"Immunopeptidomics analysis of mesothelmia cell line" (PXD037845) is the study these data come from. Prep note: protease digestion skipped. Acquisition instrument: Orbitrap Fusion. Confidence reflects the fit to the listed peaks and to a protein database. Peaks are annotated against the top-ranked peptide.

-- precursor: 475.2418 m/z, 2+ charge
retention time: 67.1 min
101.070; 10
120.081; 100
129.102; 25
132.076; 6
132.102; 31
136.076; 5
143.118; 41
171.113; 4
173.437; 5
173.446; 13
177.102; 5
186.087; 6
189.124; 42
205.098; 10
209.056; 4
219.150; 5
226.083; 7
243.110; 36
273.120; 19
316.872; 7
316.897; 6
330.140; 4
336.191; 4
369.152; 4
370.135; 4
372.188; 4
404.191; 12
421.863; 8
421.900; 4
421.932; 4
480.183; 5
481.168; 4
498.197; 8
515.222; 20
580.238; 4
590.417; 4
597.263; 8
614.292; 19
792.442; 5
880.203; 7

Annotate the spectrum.
132.10 -> y1 +L, 189.12 -> y2 +G, 336.19 -> y3 +F, 243.11 -> b2 +NQ, 330.14 -> b3 +S, 515.22 -> b5 +GQ, 614.29 -> b6 +V, 171.11 -> y2-18, 226.08 -> b2-17, 369.15 -> b4-18, 370.14 -> b4-17, 498.20 -> b5-17, 597.26 -> b6-17, 177.10 -> internal FG-28, 186.09 -> internal GQ, 205.10 -> internal FG, 273.12 -> internal QSG, 372.19 -> internal SGQV, 101.07 -> imm. Q, 120.08 -> imm. F

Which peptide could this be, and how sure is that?
NQSGQVFGL 99%

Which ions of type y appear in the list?
y1, y2 and y3.

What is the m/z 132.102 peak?
The m/z 132.102 peak is y1, meaning the last residue (L), charge 1+.

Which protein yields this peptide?
Calponin-2 (CNN2, Q99439), residues 256 to 264.